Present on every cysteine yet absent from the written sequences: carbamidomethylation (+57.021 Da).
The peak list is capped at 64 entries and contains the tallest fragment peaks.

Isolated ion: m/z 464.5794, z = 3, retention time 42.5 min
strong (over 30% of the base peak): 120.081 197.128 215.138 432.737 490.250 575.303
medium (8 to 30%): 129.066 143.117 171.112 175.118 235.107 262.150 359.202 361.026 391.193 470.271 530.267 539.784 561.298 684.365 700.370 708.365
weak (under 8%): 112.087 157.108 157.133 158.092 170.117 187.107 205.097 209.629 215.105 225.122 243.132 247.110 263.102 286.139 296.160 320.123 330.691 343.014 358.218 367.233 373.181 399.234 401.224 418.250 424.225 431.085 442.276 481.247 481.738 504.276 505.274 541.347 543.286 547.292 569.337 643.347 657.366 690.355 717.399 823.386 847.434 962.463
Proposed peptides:
1. EIAVDFGLESRR - 99%
Modified residues: none
Calculated mass: 1390.7205 Da
Intensity explained: 68%
Bond coverage: 9 of 11
Protein: tRNA (adenine(37)-N6)-methyltransferase (TRMO, Q9BU70)
Organism: Homo sapiens
Neutral mass: 1390.716 Da
Peak annotations: 432.737: y7²⁺, 490.250: y8²⁺, 120.081: immonium F, 575.303: y10²⁺, 215.138: a2, 143.117: int(AV-CO), 175.118: y1, 539.784: y9²⁺, 235.107: int(DF-CO), 700.370: y6-NH3, 530.267: y4-NH3, 359.202: y6²⁺, 171.112: int(AV), 320.123: int(DFG), 418.250: y3, 296.160: b3-H2O, 286.139: int(AVD), 225.122: b2-H2O, 263.102: int(DF), 209.629: y3²⁺, 962.463: y8-NH3, 401.224: y3-NH3, 424.225: y7-NH3²⁺, 481.738: y8-NH3²⁺, 158.092: y1-NH3, 243.132: b2, 205.097: int(FG), 847.434: y7-NH3, 112.087: immonium R-NH3, 481.247: y8-H2O²⁺, 547.292: y4, 717.399: y6, 373.181: int(ESR), 643.347: y5-NH3, 330.691: y5²⁺, 157.108: y1-H2O

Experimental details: The sample analysed here came from Homo sapiens. enzyme=trypsin. The experiment used HCD for fragmentation.